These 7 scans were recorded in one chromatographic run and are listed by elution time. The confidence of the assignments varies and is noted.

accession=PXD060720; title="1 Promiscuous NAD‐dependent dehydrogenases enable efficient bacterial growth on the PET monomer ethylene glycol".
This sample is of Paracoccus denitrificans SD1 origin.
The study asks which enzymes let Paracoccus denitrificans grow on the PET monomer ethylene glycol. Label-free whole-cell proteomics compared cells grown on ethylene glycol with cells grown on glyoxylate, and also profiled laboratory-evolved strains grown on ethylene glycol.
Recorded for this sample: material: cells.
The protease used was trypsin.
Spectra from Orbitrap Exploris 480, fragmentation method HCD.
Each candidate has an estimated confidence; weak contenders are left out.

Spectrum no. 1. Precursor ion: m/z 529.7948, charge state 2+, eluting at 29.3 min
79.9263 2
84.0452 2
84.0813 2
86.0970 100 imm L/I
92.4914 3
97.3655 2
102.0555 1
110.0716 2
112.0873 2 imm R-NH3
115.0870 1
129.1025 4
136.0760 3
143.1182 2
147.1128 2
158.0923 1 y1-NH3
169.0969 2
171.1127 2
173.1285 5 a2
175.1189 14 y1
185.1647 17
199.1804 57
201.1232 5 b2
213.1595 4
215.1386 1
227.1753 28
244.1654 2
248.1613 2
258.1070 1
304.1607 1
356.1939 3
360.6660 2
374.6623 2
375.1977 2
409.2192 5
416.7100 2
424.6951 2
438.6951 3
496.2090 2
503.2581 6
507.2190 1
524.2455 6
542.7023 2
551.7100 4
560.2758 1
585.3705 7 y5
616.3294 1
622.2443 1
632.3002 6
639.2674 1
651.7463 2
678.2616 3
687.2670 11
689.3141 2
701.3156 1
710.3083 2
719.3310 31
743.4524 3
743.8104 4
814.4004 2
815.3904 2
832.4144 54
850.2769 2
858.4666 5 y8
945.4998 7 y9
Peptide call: LSDGTPLVTR
Confidence: 75%

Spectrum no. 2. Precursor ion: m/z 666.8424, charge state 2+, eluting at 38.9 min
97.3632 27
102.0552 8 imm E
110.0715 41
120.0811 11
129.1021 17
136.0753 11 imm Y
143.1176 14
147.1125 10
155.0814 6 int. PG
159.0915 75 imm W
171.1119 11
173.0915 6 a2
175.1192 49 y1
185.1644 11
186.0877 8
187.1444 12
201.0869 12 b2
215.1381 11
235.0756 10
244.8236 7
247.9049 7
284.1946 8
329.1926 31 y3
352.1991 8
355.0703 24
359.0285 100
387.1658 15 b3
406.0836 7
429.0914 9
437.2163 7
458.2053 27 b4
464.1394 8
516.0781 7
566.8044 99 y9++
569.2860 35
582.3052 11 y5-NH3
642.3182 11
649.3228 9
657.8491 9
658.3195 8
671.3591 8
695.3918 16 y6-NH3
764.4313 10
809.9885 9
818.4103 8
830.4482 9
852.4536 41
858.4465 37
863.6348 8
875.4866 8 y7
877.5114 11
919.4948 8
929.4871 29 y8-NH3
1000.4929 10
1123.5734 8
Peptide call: AEWAYLNRPGR
Confidence: 70%

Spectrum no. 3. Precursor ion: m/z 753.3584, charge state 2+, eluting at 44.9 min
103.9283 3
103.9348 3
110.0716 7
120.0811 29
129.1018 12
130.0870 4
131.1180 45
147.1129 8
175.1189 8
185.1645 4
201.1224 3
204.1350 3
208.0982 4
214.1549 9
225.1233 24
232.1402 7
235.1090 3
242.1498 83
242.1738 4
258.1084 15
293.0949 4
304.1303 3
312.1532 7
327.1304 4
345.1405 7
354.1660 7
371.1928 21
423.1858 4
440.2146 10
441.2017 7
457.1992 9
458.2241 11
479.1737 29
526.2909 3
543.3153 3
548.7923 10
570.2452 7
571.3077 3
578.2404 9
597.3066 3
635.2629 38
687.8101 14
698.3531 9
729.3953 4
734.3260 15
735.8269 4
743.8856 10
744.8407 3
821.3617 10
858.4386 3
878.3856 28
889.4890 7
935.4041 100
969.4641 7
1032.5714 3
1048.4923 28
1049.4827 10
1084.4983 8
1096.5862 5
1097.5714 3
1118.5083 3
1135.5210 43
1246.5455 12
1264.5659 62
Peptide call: no confident match

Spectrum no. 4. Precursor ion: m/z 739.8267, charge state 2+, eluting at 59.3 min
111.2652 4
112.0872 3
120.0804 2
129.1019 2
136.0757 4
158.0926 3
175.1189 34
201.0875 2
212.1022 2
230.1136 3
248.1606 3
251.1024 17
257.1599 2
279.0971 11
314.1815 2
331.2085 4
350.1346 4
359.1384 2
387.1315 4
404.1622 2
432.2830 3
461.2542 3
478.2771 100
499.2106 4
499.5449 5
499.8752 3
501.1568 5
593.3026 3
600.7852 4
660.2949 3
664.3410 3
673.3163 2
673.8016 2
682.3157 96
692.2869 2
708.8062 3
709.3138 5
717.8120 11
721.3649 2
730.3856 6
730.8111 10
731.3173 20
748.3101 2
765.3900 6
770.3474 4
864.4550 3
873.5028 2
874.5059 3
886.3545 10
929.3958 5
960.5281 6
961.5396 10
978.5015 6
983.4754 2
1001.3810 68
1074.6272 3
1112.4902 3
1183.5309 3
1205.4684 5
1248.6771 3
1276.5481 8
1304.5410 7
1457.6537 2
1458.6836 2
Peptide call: none found

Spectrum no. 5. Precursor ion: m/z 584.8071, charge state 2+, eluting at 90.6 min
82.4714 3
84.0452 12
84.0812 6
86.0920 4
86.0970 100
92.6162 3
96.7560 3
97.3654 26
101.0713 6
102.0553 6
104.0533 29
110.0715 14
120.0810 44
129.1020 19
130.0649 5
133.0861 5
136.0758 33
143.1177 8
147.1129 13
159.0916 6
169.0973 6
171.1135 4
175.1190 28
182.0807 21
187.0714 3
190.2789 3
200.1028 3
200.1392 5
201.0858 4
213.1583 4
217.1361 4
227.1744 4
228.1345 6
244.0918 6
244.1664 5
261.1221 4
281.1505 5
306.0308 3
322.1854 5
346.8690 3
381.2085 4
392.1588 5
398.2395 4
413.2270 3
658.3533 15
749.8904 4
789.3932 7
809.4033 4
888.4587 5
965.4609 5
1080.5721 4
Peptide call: unidentified

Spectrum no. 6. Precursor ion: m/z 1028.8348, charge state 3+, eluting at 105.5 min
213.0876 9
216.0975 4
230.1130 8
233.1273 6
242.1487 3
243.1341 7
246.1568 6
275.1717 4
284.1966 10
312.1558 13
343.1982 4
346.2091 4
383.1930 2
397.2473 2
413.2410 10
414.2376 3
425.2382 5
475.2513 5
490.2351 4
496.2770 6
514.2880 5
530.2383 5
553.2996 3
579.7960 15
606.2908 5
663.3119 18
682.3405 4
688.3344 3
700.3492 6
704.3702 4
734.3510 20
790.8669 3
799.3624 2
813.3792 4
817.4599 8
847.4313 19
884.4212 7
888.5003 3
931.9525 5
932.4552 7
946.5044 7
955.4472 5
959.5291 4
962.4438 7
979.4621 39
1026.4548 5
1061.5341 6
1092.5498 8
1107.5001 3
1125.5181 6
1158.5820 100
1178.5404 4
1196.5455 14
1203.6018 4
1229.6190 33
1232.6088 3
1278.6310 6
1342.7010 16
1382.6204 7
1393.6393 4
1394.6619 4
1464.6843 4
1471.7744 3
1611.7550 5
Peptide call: unassigned

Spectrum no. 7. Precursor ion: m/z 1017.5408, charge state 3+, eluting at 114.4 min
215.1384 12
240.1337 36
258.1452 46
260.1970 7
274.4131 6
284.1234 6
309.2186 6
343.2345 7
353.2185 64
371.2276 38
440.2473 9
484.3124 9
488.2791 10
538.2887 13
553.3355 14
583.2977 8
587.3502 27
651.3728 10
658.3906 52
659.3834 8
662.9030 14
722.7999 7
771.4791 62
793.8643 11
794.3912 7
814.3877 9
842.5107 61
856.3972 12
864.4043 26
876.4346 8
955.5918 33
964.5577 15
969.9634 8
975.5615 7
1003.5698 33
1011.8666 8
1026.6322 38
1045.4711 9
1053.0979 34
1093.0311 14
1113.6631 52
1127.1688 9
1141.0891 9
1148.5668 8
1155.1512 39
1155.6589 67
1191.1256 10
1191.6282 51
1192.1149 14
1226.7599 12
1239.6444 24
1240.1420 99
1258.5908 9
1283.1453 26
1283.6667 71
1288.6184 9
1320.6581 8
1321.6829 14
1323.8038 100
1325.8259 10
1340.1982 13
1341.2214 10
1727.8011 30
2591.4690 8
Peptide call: unknown